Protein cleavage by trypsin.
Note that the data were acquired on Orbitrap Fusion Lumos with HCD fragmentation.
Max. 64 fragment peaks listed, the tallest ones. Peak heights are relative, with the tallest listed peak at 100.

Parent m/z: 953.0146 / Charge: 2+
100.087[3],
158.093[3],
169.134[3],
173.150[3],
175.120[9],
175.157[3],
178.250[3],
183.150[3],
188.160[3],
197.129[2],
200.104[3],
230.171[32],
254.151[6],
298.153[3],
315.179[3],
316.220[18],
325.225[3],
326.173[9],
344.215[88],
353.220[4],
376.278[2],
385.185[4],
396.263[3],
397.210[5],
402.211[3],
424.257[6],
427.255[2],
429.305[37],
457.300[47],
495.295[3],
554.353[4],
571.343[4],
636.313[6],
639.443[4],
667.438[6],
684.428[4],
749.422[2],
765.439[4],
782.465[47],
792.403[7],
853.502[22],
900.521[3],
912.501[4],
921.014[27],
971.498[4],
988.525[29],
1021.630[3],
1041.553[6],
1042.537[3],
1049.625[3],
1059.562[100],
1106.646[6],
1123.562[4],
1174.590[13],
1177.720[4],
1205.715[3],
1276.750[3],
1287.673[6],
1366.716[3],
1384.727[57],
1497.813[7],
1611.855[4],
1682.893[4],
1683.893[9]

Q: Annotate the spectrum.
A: y1-NH3 158.093; int. PV-CO 169.134; y1 175.120; int. PV 197.129; whole tag 230.171; int. PVG 254.151; y3-CH4SO 315.179; a1 316.220; int. PLD 326.173; b1 344.215; int. PVGV 353.220; int. PLDA 397.210; y4-CH4SO 402.211; int. PVGVA 424.257; a2 429.305; b2 457.300; b3 554.353; y6-CH4SO 636.313; a4 639.443; b4 667.438; b5-NH3 765.439; b5 782.465; y8-CH4SO 792.403; b6 853.502; p-CH4SO²⁺ 921.014; y10-CH4SO 988.525; a8 1021.630; b8 1049.625; y11-CH4SO 1059.562; b9 1106.646; y11 1123.562; y12-CH4SO 1174.590; a10 1177.720; b10 1205.715; b11 1276.750; y13-CH4SO 1287.673; y14-CH4SO 1384.727; y15-CH4SO 1497.813

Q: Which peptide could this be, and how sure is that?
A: {"[+229.1629]-NLPLDAPVGVAYSGM[+15.9949]R": 0.99}

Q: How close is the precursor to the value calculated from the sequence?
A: Calculated m/z 953.0087 implies an error of +6.2 ppm.